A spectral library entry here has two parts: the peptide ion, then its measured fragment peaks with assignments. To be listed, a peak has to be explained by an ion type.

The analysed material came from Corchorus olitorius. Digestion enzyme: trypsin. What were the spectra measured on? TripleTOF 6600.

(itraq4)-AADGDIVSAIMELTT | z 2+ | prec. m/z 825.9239
(402.215,146) [b3]
(459.232,40) [b4]
(556.245,40) [b5-18]
(574.263,500) [b5]
(669.333,26) [b6-18]
(687.352,999) [b6]
(768.396,26) [b7-18]
(786.398,185) [b7]
(855.447,146) [b8-18]
(873.430,54) [b8]
(926.483,330) [b9-18]
(944.480,66) [b9]
(1346.656,11) [y13-18]
Confidence: 99%

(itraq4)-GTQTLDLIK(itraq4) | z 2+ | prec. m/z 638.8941
(145.109,230) [cleaved tag]
(174.137,288) [a1]
(202.134,291) [b1]
(275.189,173) [a2]
(291.215,999) [y1]
(404.301,588) [y2]
(413.235,230) [b3-18]
(431.247,288) [b3]
(517.380,288) [y3]
(532.289,173) [b4]
(632.401,403) [y4]
(743.376,115) [b6-17]
(745.498,288) [y5]
(760.404,805) [b6]
(846.554,234) [y6]
Confidence: 99%

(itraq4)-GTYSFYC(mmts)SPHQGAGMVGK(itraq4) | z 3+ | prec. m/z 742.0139
(110.070,100) [Imm-H]
(120.078,68) [Imm-F]
(136.076,999) [Imm-Y]
(145.110,72) [cleaved tag]
(174.135,36) [a1]
(202.134,35) [b1]
(231.116,22) [MV internal]
(235.118,120) [PH internal]
(266.127,43) [HQ internal]
(275.185,40) [a2]
(285.168,24) [b2-18]
(291.219,166) [y1]
(303.180,83) [b2]
(317.131,25) [GAGM internal]
(348.234,854) [y2]
(438.246,80) [a3]
(448.225,32) [b3-18]
(466.241,132) [b3]
(506.260,28) [y9-17(2+)]
(514.777,29) [y9(2+)]
(525.281,25) [a4]
(553.274,119) [b4]
(563.297,18) [y10(2+)]
(578.349,25) [y4]
(635.356,77) [y5]
(672.349,41) [a5]
(682.333,132) [b5-18]
(700.344,481) [b5]
(706.413,87) [y6]
(763.416,959) [y7]
(845.399,18) [b6-18]
(863.415,133) [b6]
(874.463,96) [y8-17]
(891.485,54) [y8]
(1028.556,33) [y9]
(1081.424,50) [b8-18]
(1099.439,40) [b8]
(1125.612,14) [y10]
(1461.623,18) [b11]
Confidence: 99%

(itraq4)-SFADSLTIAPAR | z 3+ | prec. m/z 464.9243
(145.110,163) [cleaved tag]
(158.089,109) [y1-17]
(175.117,380) [y1]
(232.143,215) [b1]
(246.153,260) [y2]
(326.187,81) [y3-17]
(343.205,379) [y3]
(379.213,136) [b2]
(396.239,81) [y4-18]
(397.217,110) [y4-17]
(414.248,632) [y4]
(450.239,327) [b3]
(527.332,837) [y5]
(565.273,999) [b4]
(628.376,597) [y6]
(634.301,313) [b5-18]
(652.311,410) [b5]
(765.391,190) [b6]
(848.419,163) [b7-18]
Confidence: 99%